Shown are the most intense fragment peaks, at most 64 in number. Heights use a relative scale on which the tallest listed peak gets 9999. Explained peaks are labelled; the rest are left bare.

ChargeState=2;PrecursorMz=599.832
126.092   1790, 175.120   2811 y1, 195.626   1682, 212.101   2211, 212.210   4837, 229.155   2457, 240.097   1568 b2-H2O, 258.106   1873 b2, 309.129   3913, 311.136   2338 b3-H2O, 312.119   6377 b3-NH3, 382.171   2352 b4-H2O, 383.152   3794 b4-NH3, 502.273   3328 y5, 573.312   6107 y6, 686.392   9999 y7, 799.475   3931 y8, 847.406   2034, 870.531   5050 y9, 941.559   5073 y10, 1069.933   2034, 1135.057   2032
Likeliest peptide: QEAAILAAANAR 99%
Modified residues: none
Molecular formula: C50H87N17O17
Bonds covered: 7 of 11
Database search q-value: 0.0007
From protein: Large ribosomal subunit protein bL9 (rplI, S7WVE4)
Protein's organism: Acinetobacter junii
Order not fixed by the main ion series: Q1-E2, A8-A11

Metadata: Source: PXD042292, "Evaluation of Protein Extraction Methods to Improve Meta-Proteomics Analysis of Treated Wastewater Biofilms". Lysis at 99 °C in method-specific buffer, TCA precipitation, acetone washes, urea resuspension, FASP trypsin digestion, C18 desalting; nanoLC on PepMap C18 (98 min gradient), Q Exactive HF, DDA top-20 HCD. Digestion protease: trypsin. Measurements were performed with Q Exactive HF as the instrument.